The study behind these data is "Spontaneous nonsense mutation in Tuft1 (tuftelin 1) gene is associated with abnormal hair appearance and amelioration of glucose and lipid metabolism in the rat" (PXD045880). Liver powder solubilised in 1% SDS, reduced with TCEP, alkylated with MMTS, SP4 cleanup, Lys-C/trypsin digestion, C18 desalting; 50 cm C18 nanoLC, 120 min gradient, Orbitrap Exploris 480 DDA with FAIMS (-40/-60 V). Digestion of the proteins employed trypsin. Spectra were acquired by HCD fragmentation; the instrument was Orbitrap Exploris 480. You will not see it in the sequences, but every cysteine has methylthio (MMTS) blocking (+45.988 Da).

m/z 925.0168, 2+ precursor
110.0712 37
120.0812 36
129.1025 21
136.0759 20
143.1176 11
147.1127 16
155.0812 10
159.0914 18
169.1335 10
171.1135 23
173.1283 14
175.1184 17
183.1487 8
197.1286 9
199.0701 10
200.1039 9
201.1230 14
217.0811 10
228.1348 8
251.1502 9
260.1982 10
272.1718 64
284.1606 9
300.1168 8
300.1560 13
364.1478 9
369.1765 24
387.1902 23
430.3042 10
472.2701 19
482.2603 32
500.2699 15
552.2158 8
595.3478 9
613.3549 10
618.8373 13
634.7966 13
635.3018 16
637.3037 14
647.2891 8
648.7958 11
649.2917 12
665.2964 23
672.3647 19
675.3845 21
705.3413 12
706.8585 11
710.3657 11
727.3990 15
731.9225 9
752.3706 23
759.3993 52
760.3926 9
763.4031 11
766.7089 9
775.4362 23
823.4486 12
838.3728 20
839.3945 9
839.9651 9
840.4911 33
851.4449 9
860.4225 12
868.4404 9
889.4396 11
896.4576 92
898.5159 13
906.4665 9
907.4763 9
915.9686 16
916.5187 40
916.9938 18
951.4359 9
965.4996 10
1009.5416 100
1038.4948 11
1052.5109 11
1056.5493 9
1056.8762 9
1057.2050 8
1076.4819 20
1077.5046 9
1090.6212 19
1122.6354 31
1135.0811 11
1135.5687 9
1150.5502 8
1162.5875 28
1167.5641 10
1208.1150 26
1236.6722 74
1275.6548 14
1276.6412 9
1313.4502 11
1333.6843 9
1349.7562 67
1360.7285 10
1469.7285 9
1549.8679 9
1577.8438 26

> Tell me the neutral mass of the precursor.
Neutral mass = 2 × (m/z − 1.00728) = 1848.019 Da.

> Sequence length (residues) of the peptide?
Residue count: 17.

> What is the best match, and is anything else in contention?
GLESIINIIHSSLAEPR
Match probability: 0.99

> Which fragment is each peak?
y9+ (1009.5416) | y8+ (896.4576) | y11+ (1236.6722) | y12+ (1349.7562) | y2+ (272.1718) | y7+ (759.3993) | Imm-H (110.0712) | b8+ (840.4911) | b5-H2O+ (482.2603) | y10+ (1122.6354) | b15+ (1577.8438) | b4-H2O+ (369.1765) | b4+ (387.1902) | y14++ (775.4362) | b2+ (171.1135) | y12++ (675.3845) | b10+ (1090.6212) | y6+ (672.3647) | y1+ (175.1184) | b5+ (500.2699) | b7+ (727.3990) | internal SI-CO (173.1283) | internal SI (201.1230) | y11++ (618.8373) | b3+ (300.1560) | b8-NH3+ (823.4486) | a2+ (143.1176) | b7-NH3+ (710.3657) | internal ES (217.0811) | b6+ (613.3549) | b13-NH3+ (1360.7285) | internal ES-H2O (199.0701) | y15++ (839.9651) | y13++ (731.9225) | y14+ (1549.8679) | internal IH (251.1502) | b6-H2O+ (595.3478) | internal IN (228.1348)

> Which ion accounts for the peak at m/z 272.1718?
m/z 272.1718 is assigned as y2+, that is, the last 2 residues (PR), charge 1+.

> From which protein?
Fatty acid synthase (Fasn, P12785), residues 2483 to 2499.

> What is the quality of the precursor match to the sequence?
Since the calculated m/z is 925.0125, the error works out to +4.6 ppm.